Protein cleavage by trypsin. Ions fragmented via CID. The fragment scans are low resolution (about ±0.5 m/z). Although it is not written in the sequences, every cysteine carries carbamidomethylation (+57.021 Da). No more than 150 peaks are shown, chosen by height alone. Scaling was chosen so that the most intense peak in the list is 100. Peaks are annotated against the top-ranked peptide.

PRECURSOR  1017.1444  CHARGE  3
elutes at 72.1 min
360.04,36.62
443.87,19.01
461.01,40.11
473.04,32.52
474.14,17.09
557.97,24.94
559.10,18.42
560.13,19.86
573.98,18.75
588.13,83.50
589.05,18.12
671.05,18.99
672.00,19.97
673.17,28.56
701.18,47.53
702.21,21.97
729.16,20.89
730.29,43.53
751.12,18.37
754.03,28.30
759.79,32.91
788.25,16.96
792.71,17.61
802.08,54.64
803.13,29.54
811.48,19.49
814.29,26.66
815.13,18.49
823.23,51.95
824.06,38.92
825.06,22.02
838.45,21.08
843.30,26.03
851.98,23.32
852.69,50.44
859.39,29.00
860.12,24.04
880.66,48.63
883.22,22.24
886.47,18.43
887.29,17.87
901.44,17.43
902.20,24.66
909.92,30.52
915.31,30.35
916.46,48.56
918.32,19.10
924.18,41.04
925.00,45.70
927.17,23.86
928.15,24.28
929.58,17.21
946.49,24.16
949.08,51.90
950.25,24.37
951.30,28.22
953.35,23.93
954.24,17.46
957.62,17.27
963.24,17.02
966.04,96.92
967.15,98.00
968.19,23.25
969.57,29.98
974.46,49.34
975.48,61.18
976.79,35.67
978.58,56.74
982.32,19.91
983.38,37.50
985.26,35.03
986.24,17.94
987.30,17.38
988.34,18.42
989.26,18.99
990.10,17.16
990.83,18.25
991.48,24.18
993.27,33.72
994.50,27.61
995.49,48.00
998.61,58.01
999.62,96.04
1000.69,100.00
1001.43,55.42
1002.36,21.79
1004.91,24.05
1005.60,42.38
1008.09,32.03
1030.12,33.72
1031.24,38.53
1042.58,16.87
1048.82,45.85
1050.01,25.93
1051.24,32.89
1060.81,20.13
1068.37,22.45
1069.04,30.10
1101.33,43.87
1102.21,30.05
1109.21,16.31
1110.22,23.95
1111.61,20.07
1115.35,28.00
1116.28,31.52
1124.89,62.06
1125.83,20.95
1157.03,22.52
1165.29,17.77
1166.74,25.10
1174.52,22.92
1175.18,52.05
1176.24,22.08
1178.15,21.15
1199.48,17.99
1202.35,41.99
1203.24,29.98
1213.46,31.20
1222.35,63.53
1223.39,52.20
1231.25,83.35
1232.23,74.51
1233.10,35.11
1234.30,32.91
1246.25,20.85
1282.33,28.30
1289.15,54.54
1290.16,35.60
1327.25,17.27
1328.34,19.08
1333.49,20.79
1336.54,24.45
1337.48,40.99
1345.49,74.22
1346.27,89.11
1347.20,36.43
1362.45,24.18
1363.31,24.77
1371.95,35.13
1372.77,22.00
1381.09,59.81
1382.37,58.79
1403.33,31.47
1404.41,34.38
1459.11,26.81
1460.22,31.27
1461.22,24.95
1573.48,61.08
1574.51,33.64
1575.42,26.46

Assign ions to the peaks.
[(360.04, "y3 +ANR"), (473.04, "y4 +I"), (588.13, "y5 +D"), (701.18, "y6 +L"), (802.08, "y7 +T"), (915.31, "y8 +L"), (1030.12, "y9 +D"), (1101.33, "y10 +A"), (1202.35, "y11 +T"), (1346.27, "y13 +GS"), (1403.33, "y14 +G"), (859.39, "y17^2+ +WGA"), (909.92, "y18^2+ +T"), (759.79, "b13^2+"), (788.25, "b14^2+ +G"), (880.66, "b17^2+ +AGG"), (924.18, "b18^2+ +S"), (1175.18, "b23^2+"), (1345.49, "b26^2+ +LDI"), (1381.09, "b27^2+ +A"), (843.30, "b8 or b16-H2O^2+"), (1231.25, "b11 or b24^2+"), (589.05, "y5 isotope"), (803.13, "y7 isotope"), (1102.21, "y10 isotope"), (1203.24, "y11 isotope"), (1347.20, "y13 isotope"), (1404.41, "y14 isotope")]

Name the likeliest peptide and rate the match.
M(+15.99)VAHGPSFCDITWGAGGSTADLTLDIANR, 99%

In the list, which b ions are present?
b13, b14, b17, b18, b23, b26 and b27.

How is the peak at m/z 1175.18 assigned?
The annotation at m/z 1175.18 is b23^2+, which stands for the first 23 residues (MVAHGPSFCDITWGAGGSTADLT), charge 2+.

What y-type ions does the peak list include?
y3, y4, y5, y6, y7, y8, y9, y10, y11, y13, y14, y17 and y18.